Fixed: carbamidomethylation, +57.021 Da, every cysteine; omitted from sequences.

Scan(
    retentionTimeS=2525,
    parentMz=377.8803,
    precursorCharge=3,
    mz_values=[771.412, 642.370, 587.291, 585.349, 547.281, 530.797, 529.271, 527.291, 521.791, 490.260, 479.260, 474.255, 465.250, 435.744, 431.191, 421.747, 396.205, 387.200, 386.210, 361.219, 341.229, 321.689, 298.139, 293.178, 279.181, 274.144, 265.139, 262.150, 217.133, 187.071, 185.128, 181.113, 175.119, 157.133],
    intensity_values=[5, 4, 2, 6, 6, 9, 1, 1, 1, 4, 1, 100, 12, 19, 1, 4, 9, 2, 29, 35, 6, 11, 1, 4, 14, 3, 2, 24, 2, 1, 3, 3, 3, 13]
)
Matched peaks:
| m/z | ion |
|---|---|
| 175.119 | y1 +R |
| 262.150 | y2 +S |
| 547.281 | y5 +PST |
| 274.144 | y5++ |
| 396.205 | y7++ +ML |
| 474.255 | y8++ +R |
| 530.797 | y9++ +L |
| 185.128 | b2 +AL |
| 341.229 | b3 +R |
| 585.349 | b5 +ML |
| 293.178 | b5++ |
| 435.744 | b8++ +PST |
| 479.260 | b9++ +S |
| 529.271 | y5-H2O |
| 265.139 | y5-H2O++ |
| 387.200 | y7-H2O++ |
| 465.250 | y8-H2O++ |
| 521.791 | y9-H2O++ |
| 157.133 | a2 |
Putative peptide: ALRMLPSTSR
Reliability: 0.99
Competing matches: none
Modified residues: none | Formula: C47H86N16O14S | Theoretical neutral mass: 1130.6230 Da | Explained intensity: 66%

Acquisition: Sample species: Mus musculus. Recorded for this sample: genotype: humanized sickle cell disease (Townes); material: urinary exosomes. Proteolytic enzyme: trypsin. The fragmentation method was CID, and the measurements were made on LTQ Orbitrap.